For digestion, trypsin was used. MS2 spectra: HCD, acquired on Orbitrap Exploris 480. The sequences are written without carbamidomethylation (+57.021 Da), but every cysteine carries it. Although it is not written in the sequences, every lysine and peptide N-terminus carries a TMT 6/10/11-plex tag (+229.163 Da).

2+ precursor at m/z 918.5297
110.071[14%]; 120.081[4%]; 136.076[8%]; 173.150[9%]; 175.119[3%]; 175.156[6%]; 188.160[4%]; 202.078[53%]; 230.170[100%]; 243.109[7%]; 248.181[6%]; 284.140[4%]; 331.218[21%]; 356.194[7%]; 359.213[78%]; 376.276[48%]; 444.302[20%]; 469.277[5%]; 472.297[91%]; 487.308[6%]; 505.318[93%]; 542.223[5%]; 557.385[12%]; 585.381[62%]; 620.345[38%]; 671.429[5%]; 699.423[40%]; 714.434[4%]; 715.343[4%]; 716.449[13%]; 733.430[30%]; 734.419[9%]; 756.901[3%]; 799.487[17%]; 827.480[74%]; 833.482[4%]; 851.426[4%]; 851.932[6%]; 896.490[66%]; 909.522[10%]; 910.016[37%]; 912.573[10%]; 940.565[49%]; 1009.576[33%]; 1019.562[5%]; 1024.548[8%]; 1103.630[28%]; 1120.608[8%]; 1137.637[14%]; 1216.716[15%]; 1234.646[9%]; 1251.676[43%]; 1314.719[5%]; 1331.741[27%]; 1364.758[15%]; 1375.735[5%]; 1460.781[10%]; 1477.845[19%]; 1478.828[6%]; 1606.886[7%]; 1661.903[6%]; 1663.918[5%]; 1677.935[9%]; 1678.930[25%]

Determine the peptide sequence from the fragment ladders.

The precursor ion at m/z 918.5297 carries charge 2+, so its neutral mass is 1835.045 Da.

y series, C-terminal residue first, counted from water plus a proton (19.018):
y1 376.276: +357.258 = K(+229.16)
y2 505.318: +129.042 = E
y3 620.345: +115.027 = D
y4 733.430: +113.085 = L/I
y5 896.490: +163.060 = Y
y6 1009.576: +113.086 = L/I
y7 1137.637: +128.061 = Q
y8 1251.676: +114.039 = N
y9 1364.758: +113.082 = L/I
y10 1477.845: +113.087 = L/I
What is left from the last y ion to MH+: 358.21 = E with the terminal +229.16

b ladder, starting at 1.007 for a proton, read from the N-terminus:
b1 359.213: +358.206 = E with the terminal +229.16
b2 472.297: +113.084 = L/I
b3 585.381: +113.084 = L/I
b4 699.423: +114.042 = N
b5 827.480: +128.057 = Q
b6 940.565: +113.085 = L/I
b7 1103.630: +163.065 = Y
b8 1216.716: +113.086 = L/I
b9 1331.741: +115.025 = D
b10 1460.781: +129.040 = E
From the last b ion up to MH+ less water: 357.26 = K(+229.16)

Spectrum assigned to ELINQIYLDEK (calc. 1835.045 Da). The masses do not tell L from I, so that choice is not read from the ladders.

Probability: 99%
Peak labels: 230.170 [whole tag]; 505.318 [y2]; 472.297 [b2]; 359.213 [b1]; 827.480 [b5]; 896.490 [y5]; 585.381 [b3]; 940.565 [b6]; 376.276 [y1]; 1251.676 [y8]; 699.423 [b4]; 620.345 [y3]; 910.016 [precursor-NH3++]; 1009.576 [y6]; 733.430 [y4]; 1103.630 [b7]; 1331.741 [b9]; 331.218 [a1]; 444.302 [a2]; 1477.845 [y10]; 799.487 [a5]; 1216.716 [b8]; 1364.758 [y9]; 1137.637 [y7]; 557.385 [a3]; 1460.781 [b10]; 909.522 [precursor-H2O++]; 912.573 [a6]; 1234.646 [y8-NH3]; 1120.608 [y7-NH3]; 136.076 [immonium Y]; 243.109 [int(NQ)]; 356.194 [int(INQ)]; 487.308 [y2-H2O]; 1314.719 [b9-NH3]; 469.277 [int(LINQ)]; 671.429 [a4]